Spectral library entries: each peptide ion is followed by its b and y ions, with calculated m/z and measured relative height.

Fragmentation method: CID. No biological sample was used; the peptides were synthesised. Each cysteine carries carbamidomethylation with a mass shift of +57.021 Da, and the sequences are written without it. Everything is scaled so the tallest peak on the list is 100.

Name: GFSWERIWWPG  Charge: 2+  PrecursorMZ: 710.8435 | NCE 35
<pre>
292.129[1] <b3>
359.171[26] <y3>
382.180[2] <b6^2>
438.722[2] <b7^2>
472.243[1] <y7^2>
478.208[4] <b4>
545.251[17] <y4>
565.283[7] <y8^2>
607.251[7] <b5>
608.799[9] <y9^2>
624.801[44] <b9^2>
673.327[42] <b10^2>
682.333[49] <y10^2>
763.352[3] <b6>
814.436[4] <y6>
876.436[13] <b7>
943.478[7] <y7>
1062.516[47] <b8>
1129.558[1] <y8>
1216.590[1] <y9>
1248.595[100] <b9>
</pre>

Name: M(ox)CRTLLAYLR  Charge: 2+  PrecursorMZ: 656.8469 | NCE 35
<pre>
288.203[20] <y2>
308.073[9] <b2>
318.197[1] <y5^2>
396.199[7] <b6^2>
425.263[2] <y7^2>
431.717[9] <b7^2>
451.266[51] <y3>
464.174[23] <b3>
503.314[24] <y8^2>
513.249[27] <b8^2>
522.303[68] <y4>
565.222[11] <b4>
569.791[10] <b9^2>
583.329[47] <y9^2>
635.388[100] <y5>
678.306[10] <b5>
748.472[37] <y6>
791.390[25] <b6>
849.519[89] <y7>
862.427[60] <b7>
1005.620[1] <y8>
1025.491[77] <b8>
1138.575[78] <b9>
1165.651[5] <y9>
</pre>

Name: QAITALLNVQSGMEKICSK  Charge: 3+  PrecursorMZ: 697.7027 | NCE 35
<pre>
197.591[1] <y3^2>
200.103[1] <b2>
234.145[3] <y2>
254.133[1] <y4^2>
313.187[5] <b3>
318.181[2] <y5^2>
394.175[7] <y3>
414.235[5] <b4>
448.222[6] <y7^2>
476.733[4] <y8^2>
485.272[4] <b5>
507.260[14] <y4>
520.249[11] <y9^2>
584.278[36] <y10^2>
598.356[10] <b6>
635.354[14] <y5>
690.834[28] <y12^2>
711.440[3] <b7>
747.376[100] <y13^2>
764.397[9] <y6>
792.924[3] <b15^2>
803.918[61] <y14^2>
825.483[5] <b8>
839.437[61] <y15^2>
849.466[5] <b16^2>
889.961[89] <y16^2>
895.438[9] <y7>
924.551[8] <b9>
929.482[7] <b17^2>
946.503[72] <y17^2>
952.459[15] <y8>
982.021[8] <y18^2>
1039.491[12] <y9>
1052.610[3] <b10>
1139.642[1] <b11>
1167.550[6] <y10>
1196.663[1] <b12>
1266.618[3] <y11>
1380.661[1] <y12>
1456.746[1] <b14>
</pre>

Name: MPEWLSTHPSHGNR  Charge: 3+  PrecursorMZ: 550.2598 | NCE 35
<pre>
175.119[2] <y1>
229.101[2] <b2>
242.125[3] <y4^2>
285.641[1] <y5^2>
289.162[1] <y2>
334.167[13] <y6^2>
346.183[3] <y3>
358.143[7] <b3>
402.697[3] <y7^2>
453.220[4] <y8^2>
483.242[6] <y4>
491.726[7] <b8^2>
496.736[23] <y9^2>
540.253[3] <b9^2>
544.222[2] <b4>
570.274[4] <y5>
583.769[1] <b10^2>
646.318[43] <y11^2>
652.298[1] <b11^2>
657.307[4] <b5>
667.327[25] <y6>
680.809[2] <b12^2>
710.839[44] <y12^2>
737.830[2] <b13^2>
744.339[1] <b6>
759.366[100] <y13^2>
804.386[2] <y7>
845.386[1] <b7>
905.434[1] <y8>
982.445[5] <b8>
992.466[1] <y9>
1079.498[1] <b9>
1105.550[1] <y10>
1166.530[1] <b10>
1303.589[1] <b11>
1360.610[1] <b12>
1420.672[1] <y12>
</pre>

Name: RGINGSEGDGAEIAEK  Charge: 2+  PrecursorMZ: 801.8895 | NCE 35
<pre>
276.155[7] <y2>
327.214[2] <b3>
347.193[20] <y3>
386.191[1] <b8^2>
416.706[1] <y8^2>
441.257[5] <b4>
443.704[1] <b9^2>
445.217[1] <y9^2>
460.277[21] <y4>
472.215[3] <b10^2>
498.278[4] <b5>
507.734[6] <b11^2>
509.738[1] <y10^2>
553.254[2] <y11^2>
572.255[17] <b12^2>
581.765[1] <y12^2>
585.310[5] <b6>
589.319[6] <y5>
628.797[5] <b13^2>
638.786[1] <y13^2>
660.356[2] <y6>
664.315[4] <b14^2>
695.328[1] <y14^2>
714.353[25] <b7>
717.378[71] <y7>
723.839[1] <y15^2>
728.837[2] <b15^2>
771.374[5] <b8>
832.405[3] <y8>
886.401[100] <b9>
889.426[17] <y9>
943.423[8] <b10>
1014.460[21] <b11>
1018.469[1] <y10>
1105.501[1] <y11>
1143.503[90] <b12>
1162.522[3] <y12>
1256.587[48] <b13>
1276.565[1] <y13>
1327.624[40] <b14>
1389.649[1] <y14>
1446.671[2] <y15>
1456.666[38] <b15>
</pre>